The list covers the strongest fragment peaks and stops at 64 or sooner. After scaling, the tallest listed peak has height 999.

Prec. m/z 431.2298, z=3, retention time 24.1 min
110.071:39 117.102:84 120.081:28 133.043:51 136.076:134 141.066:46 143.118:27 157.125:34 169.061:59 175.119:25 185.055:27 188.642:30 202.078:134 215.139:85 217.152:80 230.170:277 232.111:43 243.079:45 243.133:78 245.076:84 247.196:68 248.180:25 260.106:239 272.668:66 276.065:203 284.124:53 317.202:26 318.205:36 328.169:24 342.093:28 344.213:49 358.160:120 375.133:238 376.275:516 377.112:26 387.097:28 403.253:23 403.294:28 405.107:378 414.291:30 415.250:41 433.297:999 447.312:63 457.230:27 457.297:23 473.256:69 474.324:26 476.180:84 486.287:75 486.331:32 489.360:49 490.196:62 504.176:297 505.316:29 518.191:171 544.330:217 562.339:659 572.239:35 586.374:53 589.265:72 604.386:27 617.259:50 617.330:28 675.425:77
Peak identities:
| m/z | ion |
|---|---|
| 376.275 | y1 +K(+229.16) |
| 188.642 | y1++ |
| 433.297 | y2 +G |
| 217.152 | y2++ |
| 562.339 | y3 +E |
| 675.425 | y4 +L |
| 260.106 | b2 +VC(+57.02) |
| 375.133 | b3 +D |
| 504.176 | b4 +E |
| 617.259 | b5 +I |
| 544.330 | y3-H2O |
| 272.668 | y3-H2O++ |
| 232.111 | a2 |
| 476.180 | a4 |
| 589.265 | a5 |
| 215.139 | int. EI-CO |
| 243.133 | int. EI |
| 245.076 | int. DE |
| 276.065 | int. C(+57.02)D |
| 358.160 | int. DEI |
| 387.097 | int. C(+57.02)DE-H2O |
| 405.107 | int. C(+57.02)DE |
| 518.191 | int. C(+57.02)DEI |
| 133.043 | imm C(cam) |
| 230.170 | intact tag |
Proposed sequence: VC(+57.02)DEILEGK(+229.16) - very high
Explained intensity: 75%
Backbone bonds with an ion: 7 of 8
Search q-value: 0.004

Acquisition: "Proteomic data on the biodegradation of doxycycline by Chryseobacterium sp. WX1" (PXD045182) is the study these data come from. The sample was prepared from Chryseobacterium sp. P567. Recorded for this sample: strain: WX1; material: cells; time: 24 h; medium: doxycycline degradation medium. The sample was digested using trypsin. Instrument: Orbitrap Exploris 480 (fragmentation by HCD).